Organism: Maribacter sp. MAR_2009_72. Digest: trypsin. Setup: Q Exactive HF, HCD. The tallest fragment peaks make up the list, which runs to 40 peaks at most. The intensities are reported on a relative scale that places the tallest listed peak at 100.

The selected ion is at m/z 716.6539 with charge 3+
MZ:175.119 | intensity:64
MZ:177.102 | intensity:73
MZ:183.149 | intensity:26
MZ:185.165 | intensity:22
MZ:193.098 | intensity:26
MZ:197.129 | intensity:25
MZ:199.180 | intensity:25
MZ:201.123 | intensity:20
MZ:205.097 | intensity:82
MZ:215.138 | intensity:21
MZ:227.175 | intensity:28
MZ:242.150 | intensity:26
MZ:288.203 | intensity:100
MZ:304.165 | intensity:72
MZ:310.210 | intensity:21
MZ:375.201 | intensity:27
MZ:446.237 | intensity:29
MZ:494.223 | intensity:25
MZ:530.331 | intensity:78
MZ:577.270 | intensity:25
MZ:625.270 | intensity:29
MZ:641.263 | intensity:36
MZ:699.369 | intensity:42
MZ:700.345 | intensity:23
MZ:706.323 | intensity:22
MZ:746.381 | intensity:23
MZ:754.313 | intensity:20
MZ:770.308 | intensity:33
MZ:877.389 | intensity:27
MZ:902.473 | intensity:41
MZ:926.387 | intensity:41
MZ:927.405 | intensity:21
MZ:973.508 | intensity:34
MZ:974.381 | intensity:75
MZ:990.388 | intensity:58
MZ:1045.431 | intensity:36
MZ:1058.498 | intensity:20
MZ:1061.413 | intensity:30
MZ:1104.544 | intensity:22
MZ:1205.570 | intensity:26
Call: GFVAAMQ(deam)NGPLAGYEM(ox)DTMK
Confidence: 0.65
Also possible: GFVAAMQN(deam)GPLAGYEMDTM(ox)K (0.20); GFVAAMQ(deam)NGPLAGYEMDTM(ox)K (0.15)
Neutral mass: 2146.940 Da
Peak identities under the best match:
ion	m/z
b2	205.097
a2	177.102
b3	304.165
y8	990.388
y8-CH4SO	926.387
y5	641.263
y6	770.308
y9	1061.413
b5	446.237
b9	877.389
b4	375.201
int VAA	242.150
y4	494.223
b6	577.270
b7	706.323